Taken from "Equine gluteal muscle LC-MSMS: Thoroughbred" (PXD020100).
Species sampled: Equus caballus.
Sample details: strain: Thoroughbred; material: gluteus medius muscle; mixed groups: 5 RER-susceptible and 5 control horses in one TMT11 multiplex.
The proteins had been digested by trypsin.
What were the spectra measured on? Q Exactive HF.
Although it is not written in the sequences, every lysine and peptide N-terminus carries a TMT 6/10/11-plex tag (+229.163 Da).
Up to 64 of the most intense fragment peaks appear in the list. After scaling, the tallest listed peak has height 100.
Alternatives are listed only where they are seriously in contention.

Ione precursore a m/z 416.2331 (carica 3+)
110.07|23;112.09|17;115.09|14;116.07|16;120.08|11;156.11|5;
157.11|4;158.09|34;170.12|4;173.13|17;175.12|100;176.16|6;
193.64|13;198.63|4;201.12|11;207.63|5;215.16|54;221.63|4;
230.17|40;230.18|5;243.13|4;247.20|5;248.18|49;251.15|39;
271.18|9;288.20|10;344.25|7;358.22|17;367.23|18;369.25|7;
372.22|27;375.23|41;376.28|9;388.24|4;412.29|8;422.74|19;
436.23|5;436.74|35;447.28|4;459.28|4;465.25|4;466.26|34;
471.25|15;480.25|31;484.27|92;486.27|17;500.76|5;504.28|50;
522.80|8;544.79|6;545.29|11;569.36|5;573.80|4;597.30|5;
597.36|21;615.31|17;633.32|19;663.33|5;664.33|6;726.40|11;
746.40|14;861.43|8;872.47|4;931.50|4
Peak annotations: y(1) = 175.12; y(2) = 288.20; y(3) = 375.23; y(4) = 504.28; y(5) = 633.32; y(6) = 746.40; y(7) = 861.43; b(1) 2+ = 193.64; b(2) 2+ = 251.15; b(4) 2+ = 372.22; b(5) = 872.47; b(5) 2+ = 436.74; b(6) 2+ = 480.25; y(1)-H2O = 157.11; y(1)-NH3 = 158.09; y(2)-NH3 = 271.18; y(4)-H2O = 486.27; y(5)-H2O = 615.31; b(2)-NH3 = 484.27; b(3)-NH3 = 597.36; b(4)-NH3 = 726.40; b(6)-H2O 2+ = 471.25; int SI-CO = 173.13; int SI = 201.12; int LE = 243.13; R-NH3 immonium = 112.09; whole tag = 230.17
First choice: RDLEESIR
How sure: 0.99
Lower-ranked matches: none found
Mods: only the fixed ones | Formula: C49[13C]4H92N15[15N]O18 | Calculated monoisotopic mass: 1245.6880 Da | Explained intensity: 64% | Bond coverage: 7 of 7 | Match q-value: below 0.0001 | Protein match: Nebulin (NEB, F6U1P4) | Position in protein: 7188-7195 | Taxon: Equus caballus